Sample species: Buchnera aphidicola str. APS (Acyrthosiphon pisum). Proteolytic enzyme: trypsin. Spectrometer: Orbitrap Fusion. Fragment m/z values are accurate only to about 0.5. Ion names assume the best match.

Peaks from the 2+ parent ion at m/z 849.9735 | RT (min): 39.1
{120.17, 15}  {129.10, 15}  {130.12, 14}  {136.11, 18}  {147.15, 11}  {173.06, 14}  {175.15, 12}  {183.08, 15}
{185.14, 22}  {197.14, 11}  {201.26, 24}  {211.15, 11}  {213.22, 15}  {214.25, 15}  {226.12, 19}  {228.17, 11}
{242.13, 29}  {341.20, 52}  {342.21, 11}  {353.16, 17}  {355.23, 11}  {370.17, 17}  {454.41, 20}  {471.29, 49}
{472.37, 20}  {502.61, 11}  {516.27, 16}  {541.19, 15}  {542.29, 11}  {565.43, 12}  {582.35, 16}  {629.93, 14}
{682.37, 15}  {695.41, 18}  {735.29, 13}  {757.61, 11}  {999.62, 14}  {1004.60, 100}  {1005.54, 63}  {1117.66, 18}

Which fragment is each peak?
y1 = 147.15 | y4 = 471.29 | y6 = 735.29 | y9 = 1004.60 | y10 = 1117.66 | b2 = 213.22 | b3 = 341.20 | b5 = 582.35 | b6 = 695.41 | y1-18 = 129.10 | y2-18 = 228.17 | b5-17 = 565.43 | a2 = 185.14 | b4 or y8^2+ = 454.41 | immonium Y = 136.11 | y4 isotope = 472.37 | y9 isotope = 1005.54

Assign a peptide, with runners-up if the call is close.
1. VIQIQIPGDYTPQVK (prob. 0.99)

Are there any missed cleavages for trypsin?
No.

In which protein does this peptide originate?
UPF0250 protein BU488 (BU488, P57559), residues 34 to 48.

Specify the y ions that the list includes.
y1, y4, y6, y9 and y10.

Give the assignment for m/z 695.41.
mz=695.41; ion=b6; description=the first 6 residues (VIQIQI), charge 1+